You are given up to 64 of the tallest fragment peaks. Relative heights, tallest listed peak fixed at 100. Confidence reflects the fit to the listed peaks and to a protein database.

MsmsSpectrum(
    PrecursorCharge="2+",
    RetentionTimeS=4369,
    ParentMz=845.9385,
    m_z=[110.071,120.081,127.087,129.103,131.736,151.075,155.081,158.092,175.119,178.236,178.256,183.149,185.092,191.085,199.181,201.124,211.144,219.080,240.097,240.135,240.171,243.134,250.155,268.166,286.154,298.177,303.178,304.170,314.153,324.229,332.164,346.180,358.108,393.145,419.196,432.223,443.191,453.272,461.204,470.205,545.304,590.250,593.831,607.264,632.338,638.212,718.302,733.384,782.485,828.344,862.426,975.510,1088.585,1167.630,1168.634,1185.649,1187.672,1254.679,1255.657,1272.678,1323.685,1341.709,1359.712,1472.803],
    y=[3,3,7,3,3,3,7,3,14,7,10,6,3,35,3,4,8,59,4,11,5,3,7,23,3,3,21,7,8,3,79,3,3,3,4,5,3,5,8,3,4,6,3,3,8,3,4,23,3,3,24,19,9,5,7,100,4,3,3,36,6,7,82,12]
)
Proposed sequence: M[+15.9949]AISSPLLETSIEGAR
Estimated confidence: confident, 99%
Other candidates: n/a
Formula: C71H123N19O26S
Monoisotopic mass: 1689.8607 Da
Precursor mass error: +1.0 ppm
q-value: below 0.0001
Precursor neutral mass: 1689.862 Da
Order not shown by the fragments: M1-A2, G14-A15
Marked peaks:
ion	m/z
b_2-CH4SO	155.081
y_1-NH3	158.092
y_1	175.119
int(PL-CO)	183.149
int(SP)	185.092
a_2	191.085
int(IS)	201.124
int(PL)	211.144
b_2	219.080
int(LE)	243.134
b_3-CH4SO	268.166
y_3-NH3	286.154
int(SPL)	298.177
y_3	303.178
a_3	304.170
b_3-H2O	314.153
int(PLL)	324.229
b_3	332.164
b_4	419.196
y_4	432.223
int(PLLE)	453.272
y_5	545.304
y_6	632.338
y_7	733.384
y_8	862.426
y_9	975.510
y_10	1088.585
y_11-H2O	1167.630
y_11	1185.649
y_12-H2O	1254.679
y_12-NH3	1255.657
y_12	1272.678
y_13-H2O	1341.709
y_13	1359.712
y_14	1472.803

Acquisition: The sample was prepared from Moorella thermoacetica ATCC 39073. The sample: strain: ATCC 39073. The protease here was trypsin. Instrument used: Orbitrap Fusion Lumos. Fragmentation used: HCD.